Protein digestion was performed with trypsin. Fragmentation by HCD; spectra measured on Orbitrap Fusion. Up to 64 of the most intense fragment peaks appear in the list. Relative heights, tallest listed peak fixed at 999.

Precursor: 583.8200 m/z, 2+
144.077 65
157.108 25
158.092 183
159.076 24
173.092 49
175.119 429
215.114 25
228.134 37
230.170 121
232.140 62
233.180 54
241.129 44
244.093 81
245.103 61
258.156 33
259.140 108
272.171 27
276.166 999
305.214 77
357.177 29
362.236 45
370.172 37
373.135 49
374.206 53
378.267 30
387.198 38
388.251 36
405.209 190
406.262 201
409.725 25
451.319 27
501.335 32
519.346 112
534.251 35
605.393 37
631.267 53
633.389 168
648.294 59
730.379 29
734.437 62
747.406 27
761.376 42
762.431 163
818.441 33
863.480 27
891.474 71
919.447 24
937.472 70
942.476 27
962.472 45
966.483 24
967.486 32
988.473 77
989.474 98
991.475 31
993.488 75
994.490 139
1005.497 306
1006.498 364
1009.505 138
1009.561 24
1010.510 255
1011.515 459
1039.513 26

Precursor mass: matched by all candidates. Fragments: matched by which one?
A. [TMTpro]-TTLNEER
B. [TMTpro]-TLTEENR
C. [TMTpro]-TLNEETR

C ([TMTpro]-TLNEETR). The counts of b and y ions that match are 5 for A, 5 for B and 11 for C.

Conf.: near certain
Ion assignments: {"175.119": "y1 +R", "276.166": "y2 +T", "405.209": "y3 +E", "534.251": "y4 +E", "648.294": "y5 +N", "761.376": "y6 +L", "406.262": "b1 +[TMTpro]-T", "519.346": "b2 +L", "633.389": "b3 +N", "762.431": "b4 +E", "891.474": "b5 +E", "157.108": "y1-H2O", "158.092": "y1-NH3", "258.156": "y2-H2O", "259.140": "y2-NH3", "387.198": "y3-H2O", "631.267": "y5-NH3", "501.335": "b2-H2O", "378.267": "a1", "605.393": "a3", "734.437": "a4", "863.480": "a5", "228.134": "internal LN", "244.093": "internal NE", "357.177": "internal LNE", "373.135": "internal NEE", "305.214": "whole tag"}